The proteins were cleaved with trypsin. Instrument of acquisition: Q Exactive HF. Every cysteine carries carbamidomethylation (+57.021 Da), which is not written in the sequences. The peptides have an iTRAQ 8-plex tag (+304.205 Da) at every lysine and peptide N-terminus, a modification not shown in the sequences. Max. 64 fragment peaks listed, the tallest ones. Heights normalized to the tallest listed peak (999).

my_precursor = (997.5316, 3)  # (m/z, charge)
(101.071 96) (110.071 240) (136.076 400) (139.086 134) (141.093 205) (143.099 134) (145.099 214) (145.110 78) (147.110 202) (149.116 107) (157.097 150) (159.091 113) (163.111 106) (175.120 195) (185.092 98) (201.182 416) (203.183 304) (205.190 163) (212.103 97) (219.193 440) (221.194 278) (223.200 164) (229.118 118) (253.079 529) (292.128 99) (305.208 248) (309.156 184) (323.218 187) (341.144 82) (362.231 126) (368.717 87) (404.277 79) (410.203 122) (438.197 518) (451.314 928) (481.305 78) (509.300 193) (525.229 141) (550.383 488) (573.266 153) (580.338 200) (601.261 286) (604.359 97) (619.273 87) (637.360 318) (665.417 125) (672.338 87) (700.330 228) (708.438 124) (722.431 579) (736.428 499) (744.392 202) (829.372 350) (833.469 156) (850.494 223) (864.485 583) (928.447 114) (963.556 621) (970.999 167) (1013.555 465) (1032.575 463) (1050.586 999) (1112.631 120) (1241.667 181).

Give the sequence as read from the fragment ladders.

Charge 3+ and m/z 997.5316 put the neutral mass of the precursor at 2989.573 Da.

y series, C-terminal residue first, counted from water plus a proton (19.018):
y1 451.314: +432.296 = K(+304.21)
y2 550.383: +99.069 = V
y3 665.417: +115.034 = D
y4 722.431: +57.014 = G
y5 850.494: +128.063 = Q
y6 1013.555: +163.061 = Y
y7 1112.631: +99.076 = V
y8 1241.667: +129.036 = E
Delta (MH+ - last y): 1748.91 = residues left unassigned

The b-ion series, read from the N-terminus, with a start of 1.007 (one proton):
b1 362.231: +361.224 = G with the terminal +304.21
b2 509.300: +147.069 = F
b3 580.338: +71.038 = A
b4 637.360: +57.022 = G
b5 736.428: +99.068 = V
b6 864.485: +128.057 = Q
b7 963.556: +99.071 = V
b8 1050.586: +87.030 = S

Joining the ladders at b 1050.586 and y 1241.667: 699.33 = residues left unassigned

What the steps support is GFAGVQVS<gap 699.33>EVYQGDVK; they leave the rest open.

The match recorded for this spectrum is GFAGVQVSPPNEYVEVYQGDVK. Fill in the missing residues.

699.33: PPNEYV, 699.323 by calculation
Total: 2989.565 Da calculated, 2989.573 Da from the precursor.

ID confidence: firm, 99%
Fragment assignments: imm(Q) 101.071; imm(Y) 136.076; internal-GV 157.097; internal-SP 185.092; internal-PN 212.103; internal-VE 229.118; internal-YQ 292.128; internal-PPN 309.156; internal-PNE 341.144; b1 362.231; internal-PPNE 438.197; y1 451.314; a2 481.305; b2 509.300; y2 550.383; b3 580.338; internal-PPNEY 601.261; b4 637.360; y3 665.417; internal-PPNEYV 700.330; a5 708.438; y4 722.431; b5 736.428; y5-NH3 833.469; y5 850.494; b6 864.485; b7 963.556; y14²⁺ 970.999; y6 1013.555; b8-H2O 1032.575; b8 1050.586; y7 1112.631; y8 1241.667